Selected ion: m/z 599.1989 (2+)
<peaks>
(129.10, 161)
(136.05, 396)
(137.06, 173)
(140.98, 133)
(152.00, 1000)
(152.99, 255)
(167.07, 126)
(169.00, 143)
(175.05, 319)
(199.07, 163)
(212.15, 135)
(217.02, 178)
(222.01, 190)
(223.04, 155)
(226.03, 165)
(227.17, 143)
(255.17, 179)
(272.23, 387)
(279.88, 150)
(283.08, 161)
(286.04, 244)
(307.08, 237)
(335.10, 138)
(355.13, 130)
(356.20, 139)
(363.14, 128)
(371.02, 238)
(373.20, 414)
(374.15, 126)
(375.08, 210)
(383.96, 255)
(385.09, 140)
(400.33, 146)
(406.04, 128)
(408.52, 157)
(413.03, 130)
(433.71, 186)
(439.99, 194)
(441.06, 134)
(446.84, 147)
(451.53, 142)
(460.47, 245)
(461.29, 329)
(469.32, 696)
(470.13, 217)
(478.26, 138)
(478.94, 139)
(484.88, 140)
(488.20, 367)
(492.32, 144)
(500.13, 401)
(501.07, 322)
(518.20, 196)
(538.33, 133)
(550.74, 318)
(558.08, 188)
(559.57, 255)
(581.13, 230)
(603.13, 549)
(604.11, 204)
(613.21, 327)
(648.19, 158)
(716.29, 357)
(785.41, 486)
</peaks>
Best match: S[Phospho]M[Oxidation]S[Phospho]IDDTPR
Estimated confidence: confident
Could also be: none
PTMs: phosphorylation on S1, oxidation on M2 and phosphorylation on S3
Calculated monoisotopic mass: 1196.3822 Da
Precursor mass error: +0.9 ppm
Cleavages seen: 6 of 8
Protein: Dedicator of cytokinesis protein 7 (Dock7, Q8R1A4)
Species: Mus musculus
Measured neutral mass: 1196.383 Da
Peak labels: y5 (603.13) | y7-H3PO4 (785.41) | y3 (373.20) | y2 (272.23) | y4 (488.20) | y6 (716.29) | y1 (175.05) | b3-H3PO4 (383.96) | y5 13C (604.11) | b2-H3PO4 (217.02) | y3-H2O (355.13) | y3 13C (374.15)

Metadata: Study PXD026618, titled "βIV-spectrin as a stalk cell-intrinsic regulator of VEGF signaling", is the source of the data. Origin (species): Mus musculus. Sample conditions: material: endothelial cells; extract: phosphopeptide enrichment, TiO2. MS/MS acquired on Orbitrap Fusion Lumos. Low-resolution MS/MS; allow 0.5 m/z on fragment masses.